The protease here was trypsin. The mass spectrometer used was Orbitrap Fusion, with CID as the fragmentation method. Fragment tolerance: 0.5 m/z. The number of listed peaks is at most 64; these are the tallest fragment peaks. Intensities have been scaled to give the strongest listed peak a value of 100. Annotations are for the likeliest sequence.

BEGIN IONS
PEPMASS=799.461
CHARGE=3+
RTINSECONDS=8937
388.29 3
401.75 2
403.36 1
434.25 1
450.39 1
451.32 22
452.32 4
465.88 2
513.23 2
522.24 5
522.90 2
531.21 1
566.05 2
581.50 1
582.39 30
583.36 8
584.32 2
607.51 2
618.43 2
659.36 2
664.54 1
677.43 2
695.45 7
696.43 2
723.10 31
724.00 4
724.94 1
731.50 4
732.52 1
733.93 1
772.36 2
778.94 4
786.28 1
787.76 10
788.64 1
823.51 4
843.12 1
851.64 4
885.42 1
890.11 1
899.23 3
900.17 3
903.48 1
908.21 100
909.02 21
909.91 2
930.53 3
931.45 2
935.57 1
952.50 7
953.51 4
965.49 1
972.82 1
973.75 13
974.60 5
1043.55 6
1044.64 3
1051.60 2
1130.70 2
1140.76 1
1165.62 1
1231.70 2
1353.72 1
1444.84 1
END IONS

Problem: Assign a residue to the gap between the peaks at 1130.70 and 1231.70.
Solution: The difference is 101.00, which corresponds to threonine (T), residue mass 101.05.

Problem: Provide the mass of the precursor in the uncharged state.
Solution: Evaluating 3 × (m/z − 1.00728) gives 2395.361 Da.

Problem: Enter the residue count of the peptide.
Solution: It contains 16 residues.

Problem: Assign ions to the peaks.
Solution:
451.32 y1 +K(tmtpro)
582.39 y2 +M
695.45 y3 +L
823.51 y4 +Q
952.50 y5 +E
1353.72 y9
618.43 b3 +(tmtpro)-EAL
731.50 b4 +I
930.53 b6 +AQ
1043.55 b7 +I
1130.70 b8 +S
1231.70 b9 +T
1444.84 b11 +NV
723.10 b11 2+
787.76 b12 2+ +E
851.64 b13 2+ +Q
908.21 b14 2+ +L
973.75 b15 2+ +M
607.51 b9-H2O 2+
899.23 b14-H2O 2+
452.32 y1 M+1
696.43 y3 M+1
732.52 b4 M+1
931.45 b6 M+1
953.51 y5 M+1
1044.64 b7 M+1

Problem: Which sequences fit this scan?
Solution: (tmtpro)-EALIAQISTNVEQLMK(tmtpro)
ID confidence: 99%

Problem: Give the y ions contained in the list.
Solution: y1, y2, y3, y4, y5 and y9.

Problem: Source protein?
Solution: IQ calmodulin-binding motif-containing protein 1 (IQCB1, Q15051), residues 508 to 523.

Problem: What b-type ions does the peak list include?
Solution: b3, b4, b6, b7, b8, b9, b11, b12, b13, b14 and b15.

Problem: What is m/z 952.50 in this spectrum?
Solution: The identity of the m/z 952.50 peak is y5: the last 5 residues (EQLMK), charge 1+.